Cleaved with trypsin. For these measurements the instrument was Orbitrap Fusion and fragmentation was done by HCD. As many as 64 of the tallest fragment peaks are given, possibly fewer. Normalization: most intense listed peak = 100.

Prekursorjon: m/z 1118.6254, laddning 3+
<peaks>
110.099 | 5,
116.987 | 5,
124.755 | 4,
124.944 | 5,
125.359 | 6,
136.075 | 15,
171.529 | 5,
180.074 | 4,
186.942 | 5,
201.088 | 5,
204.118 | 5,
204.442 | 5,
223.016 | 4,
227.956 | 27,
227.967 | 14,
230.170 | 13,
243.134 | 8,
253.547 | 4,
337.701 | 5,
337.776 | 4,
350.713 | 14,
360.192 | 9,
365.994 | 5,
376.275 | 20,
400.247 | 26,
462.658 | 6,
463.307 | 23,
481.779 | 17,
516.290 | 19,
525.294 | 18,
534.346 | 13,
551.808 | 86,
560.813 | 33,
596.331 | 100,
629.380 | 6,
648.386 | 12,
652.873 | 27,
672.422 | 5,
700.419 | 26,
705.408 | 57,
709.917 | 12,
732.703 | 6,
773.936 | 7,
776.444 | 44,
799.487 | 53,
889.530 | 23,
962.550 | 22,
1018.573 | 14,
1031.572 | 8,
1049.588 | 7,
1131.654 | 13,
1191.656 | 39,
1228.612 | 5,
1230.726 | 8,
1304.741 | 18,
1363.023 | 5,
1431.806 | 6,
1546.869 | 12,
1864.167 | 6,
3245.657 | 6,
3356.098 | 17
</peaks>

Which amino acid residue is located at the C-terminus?
K, lysine.

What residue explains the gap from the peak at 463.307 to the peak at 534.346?
Gap of 71.039 observed, consistent with residue mass 71.037 for alanine (A).

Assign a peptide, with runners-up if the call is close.
(tmt)-VGATAAVYSAAILEYLTAEVLELAGNASK(tmt)
Posterior probability: 0.99

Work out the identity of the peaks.
136.075  Imm-Y
201.088  AE internal
230.170  intact tag
243.134  LE internal
376.275  y1
463.307  y2
534.346  y3
629.380  b5
648.386  y4
672.422  a6
700.419  b6
705.408  y5
776.444  y6
799.487  b7
889.530  y7
962.550  b8
1018.573  y8
1031.572  b9-H2O
1049.588  b9
1131.654  y9
1191.656  b11
1230.726  y10
1304.741  b12
1546.869  b14

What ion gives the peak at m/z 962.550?
What appears at m/z 962.550 is b8, namely the first 8 residues (VGATAAVY), charge 1+.

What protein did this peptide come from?
Histone H2A.v (His2Av, P08985), residues 47 to 75.

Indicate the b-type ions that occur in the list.
b5, b6, b7, b8, b9, b11, b12 and b14.